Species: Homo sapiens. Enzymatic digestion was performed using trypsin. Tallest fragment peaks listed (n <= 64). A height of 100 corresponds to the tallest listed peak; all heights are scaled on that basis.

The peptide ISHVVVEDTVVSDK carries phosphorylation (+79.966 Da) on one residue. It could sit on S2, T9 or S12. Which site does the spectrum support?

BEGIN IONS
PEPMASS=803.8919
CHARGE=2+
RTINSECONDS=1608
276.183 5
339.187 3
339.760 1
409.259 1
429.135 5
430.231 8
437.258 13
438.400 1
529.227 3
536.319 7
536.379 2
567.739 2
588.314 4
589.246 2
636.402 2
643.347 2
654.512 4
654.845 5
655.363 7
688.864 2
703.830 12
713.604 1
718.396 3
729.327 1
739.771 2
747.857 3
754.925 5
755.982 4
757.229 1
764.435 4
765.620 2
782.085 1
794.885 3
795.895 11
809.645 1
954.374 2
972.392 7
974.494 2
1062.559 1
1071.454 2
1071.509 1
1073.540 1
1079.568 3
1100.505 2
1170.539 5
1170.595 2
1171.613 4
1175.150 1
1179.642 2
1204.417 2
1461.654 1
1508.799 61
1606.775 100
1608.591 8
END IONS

The peptide is ISHVVVEDTVVS[+79.9663]DK; the site is S12. Take y(3) at 429.135 and b(10) at 1079.568: this evidence fits S12 and not T9. Judged by b(4) at 437.258, y(12)(2+) at 703.830 and y(8) at 972.392, the fit is to S12 and not to S2.

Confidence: confident, 99%
Assignments:
| m/z | ion |
|---|---|
| 409.259 | a(4) |
| 429.135 | y(3) |
| 430.231 | y(4)-98 |
| 437.258 | b(4) |
| 536.319 | b(5) |
| 654.845 | y(12)-98(2+) |
| 703.830 | y(12)(2+) |
| 764.435 | b(7) |
| 794.885 | precursor-18(2+) |
| 954.374 | y(8)-18 |
| 972.392 | y(8) |
| 1071.454 | y(9) |
| 1079.568 | b(10) |
| 1170.539 | y(10) |
| 1171.613 | y(11)-98 |
| 1606.775 | precursor |